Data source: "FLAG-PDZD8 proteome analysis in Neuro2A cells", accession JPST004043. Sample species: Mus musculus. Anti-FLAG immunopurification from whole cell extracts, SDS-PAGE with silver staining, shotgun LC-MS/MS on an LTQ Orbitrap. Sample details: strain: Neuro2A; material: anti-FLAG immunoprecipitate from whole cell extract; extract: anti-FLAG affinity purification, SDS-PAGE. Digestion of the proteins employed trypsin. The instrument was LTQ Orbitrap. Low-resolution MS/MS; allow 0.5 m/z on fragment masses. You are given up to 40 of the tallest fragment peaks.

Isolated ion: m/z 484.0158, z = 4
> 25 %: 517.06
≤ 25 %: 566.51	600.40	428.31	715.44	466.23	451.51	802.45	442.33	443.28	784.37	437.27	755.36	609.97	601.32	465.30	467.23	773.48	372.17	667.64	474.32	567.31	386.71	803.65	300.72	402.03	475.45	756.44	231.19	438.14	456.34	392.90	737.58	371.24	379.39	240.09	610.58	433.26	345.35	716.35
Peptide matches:
- KEGGLDDSVFIAVKEIGR [firm]
Modifications: none
Elemental formula: C85H141N23O28
Matched intensity: 67%
Measured neutral mass: 1932.034 Da
Identified fragments: 300.72 (b6++); 345.35 (y3); 372.17 (b4); 442.33 (b9-H2O++); 451.51 (b9++); 456.34 (y4-H2O); 474.32 (y4); 517.06 (y9++); 566.51 (y10++); 600.40 (b6); 601.32 (b6 isotope); 609.97 (y11++); 667.64 (y12++); 715.44 (b7); 716.35 (b7 isotope); 784.37 (b8-H2O); 802.45 (b8); 803.65 (b8 isotope)